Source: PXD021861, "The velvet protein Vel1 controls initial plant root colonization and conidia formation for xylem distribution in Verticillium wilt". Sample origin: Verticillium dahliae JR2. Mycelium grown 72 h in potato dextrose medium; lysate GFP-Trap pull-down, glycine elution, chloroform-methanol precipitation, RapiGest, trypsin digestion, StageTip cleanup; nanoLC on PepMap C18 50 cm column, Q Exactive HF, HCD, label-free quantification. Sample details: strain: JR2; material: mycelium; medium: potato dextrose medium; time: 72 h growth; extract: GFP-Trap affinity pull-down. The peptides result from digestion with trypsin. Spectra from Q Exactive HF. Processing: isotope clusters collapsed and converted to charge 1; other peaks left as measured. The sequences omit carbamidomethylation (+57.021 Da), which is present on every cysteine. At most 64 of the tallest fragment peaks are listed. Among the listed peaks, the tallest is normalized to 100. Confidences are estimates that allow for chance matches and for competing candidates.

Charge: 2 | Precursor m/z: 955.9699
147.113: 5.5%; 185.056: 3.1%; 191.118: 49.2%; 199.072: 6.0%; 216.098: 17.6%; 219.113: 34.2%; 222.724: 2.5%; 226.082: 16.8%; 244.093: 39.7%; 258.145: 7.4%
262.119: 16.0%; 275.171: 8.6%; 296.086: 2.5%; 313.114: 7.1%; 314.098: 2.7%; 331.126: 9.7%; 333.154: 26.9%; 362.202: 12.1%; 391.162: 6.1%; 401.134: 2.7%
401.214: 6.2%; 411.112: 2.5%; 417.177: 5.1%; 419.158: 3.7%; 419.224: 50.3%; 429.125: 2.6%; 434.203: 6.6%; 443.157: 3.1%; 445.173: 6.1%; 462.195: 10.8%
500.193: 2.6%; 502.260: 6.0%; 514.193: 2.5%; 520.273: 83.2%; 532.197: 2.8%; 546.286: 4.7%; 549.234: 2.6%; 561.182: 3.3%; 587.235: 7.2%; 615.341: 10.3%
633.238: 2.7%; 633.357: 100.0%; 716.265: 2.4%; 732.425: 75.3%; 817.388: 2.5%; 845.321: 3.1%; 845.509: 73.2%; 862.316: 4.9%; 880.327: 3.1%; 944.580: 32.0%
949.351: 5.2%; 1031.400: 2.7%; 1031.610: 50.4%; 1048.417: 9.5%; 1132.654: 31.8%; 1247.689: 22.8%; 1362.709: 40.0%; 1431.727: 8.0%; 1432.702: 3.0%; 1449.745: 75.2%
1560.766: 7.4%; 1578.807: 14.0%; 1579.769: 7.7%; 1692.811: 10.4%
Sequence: AFNESDDTSVIVLTGSQK (confidence 99%)
Modifications: none
Precursor error: -0.9 ppm
Intensity explained: 92%
Backbone bonds with an ion: 16 of 17
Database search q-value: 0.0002
Protein: Probable enoyl-CoA hydratase, mitochondrial (BJF96_g3149, A0AA45ANS5)
Protein positions: 72-89
Neutral mass: 1909.925 Da
Assigned peaks: 633.36 (y6), 520.27 (y5), 732.43 (y7), 1449.75 (y14), 845.51 (y8), 1031.61 (y10), 419.22 (y4), 191.12 (a2), 1362.71 (y13), 244.09 (internal NE), 219.11 (b2), 944.58 (y9), 1132.65 (y11), 333.15 (b3), 1247.69 (y12), 216.10 (internal SQ), 226.08 (internal NE-H2O), 262.12 (internal FN), 362.20 (y3), 462.20 (b4), 1692.81 (y16), 615.34 (y6-H2O), 331.13 (internal NES), 1048.42 (b10-H2O), 275.17 (y2), 1431.73 (y14-H2O), 258.15 (y2-NH3), 1560.77 (y15-H2O), 313.11 (internal NES-H2O), 434.20 (a4), 401.21 (y4-H2O), 391.16 (internal FNE), 445.17 (b4-NH3), 502.26 (y5-H2O), 147.11 (y1), 949.35 (b9-H2O), 862.32 (b8-H2O), 880.33 (b8), 1432.70 (y14-NH3), 532.20 (b5-NH3), 549.23 (b5)